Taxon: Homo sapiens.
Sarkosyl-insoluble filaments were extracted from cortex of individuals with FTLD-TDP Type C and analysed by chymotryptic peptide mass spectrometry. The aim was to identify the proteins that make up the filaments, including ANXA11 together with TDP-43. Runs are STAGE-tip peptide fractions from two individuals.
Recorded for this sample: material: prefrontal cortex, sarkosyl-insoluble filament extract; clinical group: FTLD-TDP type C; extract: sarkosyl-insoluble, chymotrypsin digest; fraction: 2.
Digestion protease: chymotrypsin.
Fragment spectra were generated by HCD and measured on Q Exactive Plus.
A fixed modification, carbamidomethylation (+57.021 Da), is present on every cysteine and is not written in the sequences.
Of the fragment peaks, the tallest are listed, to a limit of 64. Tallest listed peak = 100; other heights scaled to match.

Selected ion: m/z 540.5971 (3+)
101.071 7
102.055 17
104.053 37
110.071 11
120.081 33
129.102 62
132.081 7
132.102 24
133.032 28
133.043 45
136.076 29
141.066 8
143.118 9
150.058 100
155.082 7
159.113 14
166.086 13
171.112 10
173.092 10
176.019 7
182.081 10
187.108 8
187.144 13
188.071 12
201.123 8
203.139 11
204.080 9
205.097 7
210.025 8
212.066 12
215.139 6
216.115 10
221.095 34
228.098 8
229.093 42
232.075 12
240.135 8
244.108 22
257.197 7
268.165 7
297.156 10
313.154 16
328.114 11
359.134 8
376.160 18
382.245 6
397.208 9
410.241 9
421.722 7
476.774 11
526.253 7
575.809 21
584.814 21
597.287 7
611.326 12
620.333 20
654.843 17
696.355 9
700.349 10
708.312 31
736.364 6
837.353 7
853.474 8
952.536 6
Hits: {"KKPGLEEAVESACAM": "99%"}
Modified residues: only the fixed ones
Formula: C67H114N18O24S2
Theoretical neutral mass: 1618.7695 Da
Precursor error: -0.0 ppm
Intensity explained: 43%
Bond coverage: 7 of 14
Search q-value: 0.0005
Protein: Isoleucine--tRNA ligase, mitochondrial (IARS2, Q9NSE4)
Protein positions: 871-885
Termini: one end was not made by the enzyme
Residues whose order the peaks leave open: P3-A8, E10-S11
Identified fragments: y_1 150.058; b_2++ 129.102; imm(C(cam)) 133.043; imm(M) 104.053; y_2 221.095; b_11-H2O++ 575.809; b_11++ 584.814; b_12++ 620.333; imm(E) 102.055; b_12-H2O++ 611.326; b_9++ 476.774; b_13++ 700.349; internal PGLE 397.208; b_8 853.474; internal PGLEEA 597.287; internal PGL 268.165; internal PGLEE 526.253; b_2 257.197